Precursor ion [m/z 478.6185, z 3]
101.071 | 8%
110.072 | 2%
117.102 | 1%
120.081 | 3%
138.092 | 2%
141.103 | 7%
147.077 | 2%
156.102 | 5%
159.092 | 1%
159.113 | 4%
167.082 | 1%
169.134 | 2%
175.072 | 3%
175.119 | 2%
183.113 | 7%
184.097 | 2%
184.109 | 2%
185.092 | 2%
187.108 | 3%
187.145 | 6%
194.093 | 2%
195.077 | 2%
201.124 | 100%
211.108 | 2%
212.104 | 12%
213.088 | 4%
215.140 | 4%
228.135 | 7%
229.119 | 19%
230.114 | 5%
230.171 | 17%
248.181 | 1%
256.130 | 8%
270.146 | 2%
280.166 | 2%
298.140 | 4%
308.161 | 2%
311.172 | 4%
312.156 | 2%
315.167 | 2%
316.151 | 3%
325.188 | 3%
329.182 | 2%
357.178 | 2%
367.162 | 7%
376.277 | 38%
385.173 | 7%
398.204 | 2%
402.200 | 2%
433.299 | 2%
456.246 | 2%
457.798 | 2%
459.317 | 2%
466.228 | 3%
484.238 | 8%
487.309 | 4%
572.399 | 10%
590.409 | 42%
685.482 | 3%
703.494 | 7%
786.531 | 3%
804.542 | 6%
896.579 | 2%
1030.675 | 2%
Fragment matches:
| m/z | ion |
|---|---|
| 376.28 | y(1) |
| 590.41 | y(3) |
| 703.49 | y(4) |
| 804.54 | y(5) |
| 229.12 | b(2) |
| 316.15 | b(3) |
| 459.32 | y(2)-H2O |
| 572.40 | y(3)-H2O |
| 685.48 | y(4)-H2O |
| 786.53 | y(5)-H2O |
| 457.80 | y(6)-H2O^2 |
| 211.11 | b(2)-H2O |
| 298.14 | b(3)-H2O |
| 385.17 | b(4)-H2O |
| 484.24 | b(5)-H2O |
| 201.12 | a(2) |
| 147.08 | int SS-CO |
| 159.11 | int SV-CO |
| 175.07 | int SS |
| 187.11 | int SV |
| 187.15 | int TL-CO |
| 212.10 | int QT-H2O |
| 215.14 | int TL |
| 228.14 | int VQ |
| 230.11 | int QT |
| 311.17 | int VQT-H2O |
| 315.17 | int SVQ |
| 329.18 | int VQT |
| 402.20 | int SSVQ |
| 101.07 | imm(Q) |
| 230.17 | tag ion |
Candidates, best first: {"DLSSVQTLLTK[+229.1629]": "99%"}
PTMs: a TMT 6/10/11-plex tag on K11
Calculated mass: 1432.8340 Da
Intensity explained: 78%
Precursor neutral mass: 1432.834 Da

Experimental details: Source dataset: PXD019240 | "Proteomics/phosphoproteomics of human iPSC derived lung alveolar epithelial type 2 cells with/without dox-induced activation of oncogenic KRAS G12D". Species: Homo sapiens. The proteins underwent trypsin digestion. MS/MS acquired on Q Exactive HF-X. Fragments with a clear isotope pattern were recalculated as singly charged ions.